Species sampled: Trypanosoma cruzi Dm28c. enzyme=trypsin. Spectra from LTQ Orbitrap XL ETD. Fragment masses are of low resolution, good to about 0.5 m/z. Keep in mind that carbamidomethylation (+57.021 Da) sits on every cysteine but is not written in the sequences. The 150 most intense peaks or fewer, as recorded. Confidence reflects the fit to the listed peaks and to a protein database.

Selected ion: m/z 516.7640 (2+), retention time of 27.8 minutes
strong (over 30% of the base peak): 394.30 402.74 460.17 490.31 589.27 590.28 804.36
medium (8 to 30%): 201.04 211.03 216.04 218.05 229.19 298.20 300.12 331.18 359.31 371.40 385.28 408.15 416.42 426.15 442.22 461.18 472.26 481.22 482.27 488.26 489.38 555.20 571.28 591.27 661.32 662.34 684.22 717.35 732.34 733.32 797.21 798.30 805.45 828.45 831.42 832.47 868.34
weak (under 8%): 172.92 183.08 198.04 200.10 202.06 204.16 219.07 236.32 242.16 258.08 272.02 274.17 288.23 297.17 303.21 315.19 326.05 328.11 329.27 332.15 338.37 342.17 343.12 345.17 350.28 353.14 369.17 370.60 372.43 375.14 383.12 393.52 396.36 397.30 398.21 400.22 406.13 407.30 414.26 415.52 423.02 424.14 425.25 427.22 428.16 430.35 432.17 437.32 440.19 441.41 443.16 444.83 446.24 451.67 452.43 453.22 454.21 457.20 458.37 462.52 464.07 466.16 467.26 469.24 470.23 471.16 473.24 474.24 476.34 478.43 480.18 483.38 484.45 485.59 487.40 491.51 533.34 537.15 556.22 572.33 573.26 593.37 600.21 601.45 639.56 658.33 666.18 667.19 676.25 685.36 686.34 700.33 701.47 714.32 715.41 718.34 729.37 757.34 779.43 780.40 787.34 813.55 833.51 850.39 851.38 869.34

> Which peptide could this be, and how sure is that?
EVSQEEIAK
Probability correct: 99%

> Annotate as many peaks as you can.
a2 or y2-NH3 = 201.04, b2-H2O = 211.03, y2 = 218.05, b2 = 229.19, y3 = 331.18, y6²⁺ = 359.31, y7²⁺ = 402.74, b4-H2O = 426.15, y4-H2O = 442.22, y4 = 460.17, y4 M+1 = 461.18, b5-H2O = 555.20, y5-H2O = 571.28, y5 = 589.27, b6-H2O = 684.22, b6-H2O M+1 = 685.36, y6 = 717.35, y6 M+1 = 718.34, y7 = 804.36, y7 M+1 = 805.45, b8-H2O = 868.34

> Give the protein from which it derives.
Letm1 RBD domain-containing protein (TCDM_04206, V5DIA8), residues 79 to 87.